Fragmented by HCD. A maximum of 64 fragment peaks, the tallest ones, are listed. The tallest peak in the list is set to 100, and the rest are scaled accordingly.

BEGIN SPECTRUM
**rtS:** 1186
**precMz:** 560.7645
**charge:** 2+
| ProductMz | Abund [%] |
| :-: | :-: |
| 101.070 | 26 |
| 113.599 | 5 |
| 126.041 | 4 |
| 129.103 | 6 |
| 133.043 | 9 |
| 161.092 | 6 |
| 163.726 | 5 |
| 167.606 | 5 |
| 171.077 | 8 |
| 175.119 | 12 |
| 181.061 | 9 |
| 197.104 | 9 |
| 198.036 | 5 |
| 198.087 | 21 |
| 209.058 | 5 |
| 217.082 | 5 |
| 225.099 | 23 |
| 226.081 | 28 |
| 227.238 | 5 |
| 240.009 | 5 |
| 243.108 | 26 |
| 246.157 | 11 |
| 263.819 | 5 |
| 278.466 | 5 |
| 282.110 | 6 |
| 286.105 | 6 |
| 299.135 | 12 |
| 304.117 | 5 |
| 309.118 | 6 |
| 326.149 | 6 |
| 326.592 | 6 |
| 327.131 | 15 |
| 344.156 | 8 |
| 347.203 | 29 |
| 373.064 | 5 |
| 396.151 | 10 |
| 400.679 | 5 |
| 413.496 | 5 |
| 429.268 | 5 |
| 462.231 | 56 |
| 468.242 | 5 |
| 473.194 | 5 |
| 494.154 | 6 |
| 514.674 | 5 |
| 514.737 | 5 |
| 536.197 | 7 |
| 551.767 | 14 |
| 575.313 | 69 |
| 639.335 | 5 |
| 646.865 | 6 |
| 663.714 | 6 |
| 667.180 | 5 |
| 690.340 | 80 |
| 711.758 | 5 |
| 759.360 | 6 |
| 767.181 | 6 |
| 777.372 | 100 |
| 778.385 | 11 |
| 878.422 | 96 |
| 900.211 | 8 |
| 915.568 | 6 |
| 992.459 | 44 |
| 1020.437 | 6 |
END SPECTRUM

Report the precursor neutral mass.
1119.514 Da = 2 × (m/z − 1.00728).

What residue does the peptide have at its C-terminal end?
Arginine (R)

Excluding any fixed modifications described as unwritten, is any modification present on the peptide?
None to report.

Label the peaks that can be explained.
175.119 -> y(1), 246.157 -> y(2), 347.203 -> y(3), 462.231 -> y(4), 575.313 -> y(5), 690.340 -> y(6), 777.372 -> y(7), 878.422 -> y(8), 992.459 -> y(9), 243.108 -> b(2), 344.156 -> b(3), 759.360 -> y(7)-18, 225.099 -> b(2)-18, 226.081 -> b(2)-17, 326.149 -> b(3)-18, 327.131 -> b(3)-17, 101.070 -> a(1), 217.082 -> int DT

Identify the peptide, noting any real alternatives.
QNTSDLDTAR
Match probability: 99%

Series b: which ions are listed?
b2 and b3.

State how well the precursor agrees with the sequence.
Compared with the calculated m/z (560.7651), the error amounts to -1.1 ppm.